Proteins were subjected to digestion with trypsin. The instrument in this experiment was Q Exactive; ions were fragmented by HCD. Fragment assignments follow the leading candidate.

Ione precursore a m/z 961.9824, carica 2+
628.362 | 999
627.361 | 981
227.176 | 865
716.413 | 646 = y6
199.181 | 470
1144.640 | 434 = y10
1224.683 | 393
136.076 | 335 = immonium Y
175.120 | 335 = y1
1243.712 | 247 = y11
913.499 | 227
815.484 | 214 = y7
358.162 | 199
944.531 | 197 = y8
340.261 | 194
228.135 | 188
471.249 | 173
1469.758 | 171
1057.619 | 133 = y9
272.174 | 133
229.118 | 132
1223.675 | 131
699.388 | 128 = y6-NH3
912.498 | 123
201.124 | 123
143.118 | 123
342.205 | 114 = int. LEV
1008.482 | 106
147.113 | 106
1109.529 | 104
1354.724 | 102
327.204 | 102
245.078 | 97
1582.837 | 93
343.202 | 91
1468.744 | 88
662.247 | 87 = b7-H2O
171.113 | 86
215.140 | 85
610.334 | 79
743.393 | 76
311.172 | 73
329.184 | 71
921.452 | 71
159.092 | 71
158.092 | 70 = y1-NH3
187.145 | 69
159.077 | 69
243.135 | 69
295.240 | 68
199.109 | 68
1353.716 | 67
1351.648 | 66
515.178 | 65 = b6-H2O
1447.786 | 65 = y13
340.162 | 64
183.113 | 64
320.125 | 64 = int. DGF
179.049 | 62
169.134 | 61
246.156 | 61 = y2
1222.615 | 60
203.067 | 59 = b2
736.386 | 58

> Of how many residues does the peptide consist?
18 residues in total.

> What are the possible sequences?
{"SDGTDGFVSLEVPPYLAR": "high"}
Likely interfering peptide: ILILDEPTIGLDPNQIR [z=2] - b2 at 227.176 | b3 at 340.261 | y5 at 627.361 | y8 at 912.498 | y11 at 1223.675